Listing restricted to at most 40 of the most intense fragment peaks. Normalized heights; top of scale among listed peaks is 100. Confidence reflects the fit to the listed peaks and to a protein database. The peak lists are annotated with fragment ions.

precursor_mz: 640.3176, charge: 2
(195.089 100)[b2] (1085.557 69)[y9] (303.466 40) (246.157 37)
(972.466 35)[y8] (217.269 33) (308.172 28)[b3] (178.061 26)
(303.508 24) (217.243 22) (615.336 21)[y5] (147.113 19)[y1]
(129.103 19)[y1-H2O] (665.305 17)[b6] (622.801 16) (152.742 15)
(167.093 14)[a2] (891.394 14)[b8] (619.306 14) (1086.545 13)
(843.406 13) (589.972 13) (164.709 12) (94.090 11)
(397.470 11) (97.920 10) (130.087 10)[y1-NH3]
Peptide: GHLENNPQ[Deamidated]LEK - good
Modifications: deamidation on Q8 | Calculated mass: 1278.6204 Da | Mass error: +0.2 ppm | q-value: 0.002 | Source protein: Large ribosomal subunit protein uL10 (RpLP0, P19889) | Neutral mass: 1278.621 Da

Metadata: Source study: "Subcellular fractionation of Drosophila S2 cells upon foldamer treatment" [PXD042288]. Taxonomy: Drosophila melanogaster. The study examines how synthetic foldamers that mimic double-stranded DNA affect the chromatin-bound proteome, with a focus on interference with the origin recognition complex. Drosophila cells were grown with 10 µM foldamer or without foldamer for 48 h, then separated into subcellular fractions for proteomic comparison. Recorded for this sample: material: cultured cells; medium: Schneider's Drosophila medium; time: 48 h. Protease: trypsin. Spectra from Q Exactive HF, fragmentation method HCD.